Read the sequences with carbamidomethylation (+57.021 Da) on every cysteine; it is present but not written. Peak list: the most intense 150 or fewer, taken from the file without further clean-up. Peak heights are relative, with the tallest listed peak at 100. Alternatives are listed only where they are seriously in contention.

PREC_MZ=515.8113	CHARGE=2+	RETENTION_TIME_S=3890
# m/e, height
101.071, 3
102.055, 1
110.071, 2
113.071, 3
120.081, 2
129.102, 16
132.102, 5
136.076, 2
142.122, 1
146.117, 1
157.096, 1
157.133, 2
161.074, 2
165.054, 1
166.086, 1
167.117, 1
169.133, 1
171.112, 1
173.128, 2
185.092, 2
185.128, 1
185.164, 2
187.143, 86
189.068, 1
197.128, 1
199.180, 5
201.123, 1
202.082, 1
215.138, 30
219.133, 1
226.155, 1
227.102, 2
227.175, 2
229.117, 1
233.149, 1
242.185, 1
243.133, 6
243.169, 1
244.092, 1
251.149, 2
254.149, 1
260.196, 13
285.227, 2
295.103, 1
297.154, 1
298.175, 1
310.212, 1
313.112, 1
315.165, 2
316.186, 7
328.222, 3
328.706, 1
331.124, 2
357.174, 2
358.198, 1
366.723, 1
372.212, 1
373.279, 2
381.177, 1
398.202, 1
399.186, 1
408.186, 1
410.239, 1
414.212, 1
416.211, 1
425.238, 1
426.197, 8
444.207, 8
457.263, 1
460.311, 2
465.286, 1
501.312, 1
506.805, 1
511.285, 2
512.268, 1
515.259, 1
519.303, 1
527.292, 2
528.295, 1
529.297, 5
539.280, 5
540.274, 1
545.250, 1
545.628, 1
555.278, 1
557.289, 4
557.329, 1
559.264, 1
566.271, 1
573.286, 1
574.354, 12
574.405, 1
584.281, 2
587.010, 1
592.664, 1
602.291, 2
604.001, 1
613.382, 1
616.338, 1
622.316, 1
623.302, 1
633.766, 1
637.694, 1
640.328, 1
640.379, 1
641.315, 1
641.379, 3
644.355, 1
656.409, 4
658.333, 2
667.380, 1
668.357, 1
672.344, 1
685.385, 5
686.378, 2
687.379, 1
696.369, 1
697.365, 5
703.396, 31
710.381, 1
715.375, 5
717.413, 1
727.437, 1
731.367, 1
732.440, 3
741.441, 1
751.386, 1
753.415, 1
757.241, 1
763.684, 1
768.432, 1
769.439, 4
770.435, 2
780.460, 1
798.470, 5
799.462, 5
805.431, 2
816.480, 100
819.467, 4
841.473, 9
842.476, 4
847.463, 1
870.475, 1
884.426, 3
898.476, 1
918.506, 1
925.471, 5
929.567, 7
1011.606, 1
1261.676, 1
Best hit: TLLENSIKL
Est. probability: 99%
Modified residues: none; Elemental formula: C46H83N11O15; Calculated monoisotopic mass: 1029.6070 Da; Intensity explained: 63%; Bond coverage: 8 of 8; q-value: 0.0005; Measured neutral mass: 1029.608 Da; Residues whose order the peaks leave open: none
Fragment matches: 102.055 = Imm-E, 132.102 = y1+, 173.128 = internal-SI-CO, 187.143 = a2+, 197.128 = b2-H2O+, 199.180 = internal-LL-CO, 201.123 = internal-SI, 202.082 = internal-NS, 215.138 = b2+, 227.175 = internal-LL, 242.185 = y2-H2O+, 243.133 = internal-LE, 243.169 = y2-NH3+, 244.092 = internal-EN, 260.196 = y2+, 297.154 = internal-NSI-H2O, 310.212 = b3-H2O+, 313.112 = internal-ENS-H2O, 315.165 = internal-NSI, 328.222 = b3+, 331.124 = internal-ENS, 357.174 = internal-LEN, 373.279 = y3+, 444.207 = internal-LENS, 457.263 = b4+, 460.311 = y4+, 465.286 = y8++, 506.805 = precursor-H2O++, 557.329 = y5-NH3+, 574.354 = y5+, 640.328 = b6-H2O+, 641.315 = b6-NH3+, 658.333 = b6+, 685.385 = y6-H2O+, 703.396 = y6+, 753.415 = b7-H2O+, 798.470 = y7-H2O+, 816.480 = y7+, 929.567 = y8+

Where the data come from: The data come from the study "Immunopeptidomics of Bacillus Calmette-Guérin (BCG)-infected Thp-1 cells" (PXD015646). Sample conditions: organism: Homo sapiens infected with Mycobacterium bovis BCG; strain: THP-1; material: macrophage-like cells (PMA-differentiated); treatment: infection with BCG-GFP; extract: HLA class I-bound peptides (W6/32 immunoprecipitation); fraction: pooled even HPLC fractions. No protease was used to prepare these peptides. The measurements were made on Orbitrap Fusion Lumos.